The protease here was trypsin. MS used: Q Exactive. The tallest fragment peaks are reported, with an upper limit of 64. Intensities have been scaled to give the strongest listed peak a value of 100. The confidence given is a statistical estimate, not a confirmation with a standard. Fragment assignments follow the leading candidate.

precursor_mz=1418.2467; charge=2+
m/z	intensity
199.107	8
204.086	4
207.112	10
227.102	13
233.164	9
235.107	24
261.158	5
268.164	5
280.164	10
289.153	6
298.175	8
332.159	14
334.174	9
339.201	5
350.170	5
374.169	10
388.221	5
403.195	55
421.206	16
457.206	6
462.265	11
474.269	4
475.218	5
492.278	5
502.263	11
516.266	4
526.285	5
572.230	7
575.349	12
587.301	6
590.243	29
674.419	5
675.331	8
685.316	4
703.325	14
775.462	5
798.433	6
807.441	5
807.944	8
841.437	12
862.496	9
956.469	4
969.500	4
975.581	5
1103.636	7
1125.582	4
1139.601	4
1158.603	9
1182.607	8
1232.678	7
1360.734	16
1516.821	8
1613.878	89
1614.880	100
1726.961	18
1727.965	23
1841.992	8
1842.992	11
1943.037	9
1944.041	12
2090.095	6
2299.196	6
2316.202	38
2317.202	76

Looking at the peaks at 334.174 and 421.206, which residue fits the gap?
The residue matching the gap of 87.032 is serine (S), residue mass 87.032.

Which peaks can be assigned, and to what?
y4 462.265 | y5 +L 575.349 | y6 +V 674.419 | y7 +T 775.462 | y8 +S 862.496 | y9 +L 975.581 | y10 +Q 1103.636 | y11 +E 1232.678 | y12 +Q 1360.734 | y14 +GV 1516.821 | y15 +P 1613.878 | y15 2+ 807.441 | y16 +L 1726.961 | y17 +D 1841.992 | y18 +T 1943.037 | y19 +F 2090.095 | y21 +PE 2316.202 | y21 2+ 1158.603 | b2 +YA 235.107 | b3 +V 334.174 | b4 +S 421.206 | y15-H2O 2+ 798.433 | b4-H2O 403.195 | b5-H2O 502.263 | a2 207.112 | internal PE-CO 199.107 | internal PE 227.102 | internal LPG 268.164 | internal PEF 374.169 | internal PEFT 475.218 | internal PEFTD 590.243 | internal PEFTDL 703.325 | y15 2+ 13C 807.944 | y15 13C 1614.880 | y16 13C 1727.965 | y17 13C 1842.992 | y18 13C 1944.041 | y21 13C 2317.202

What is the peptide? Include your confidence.
YAVSVPEFTDLPGVQEQLSTVLSTVR (prob. 0.99)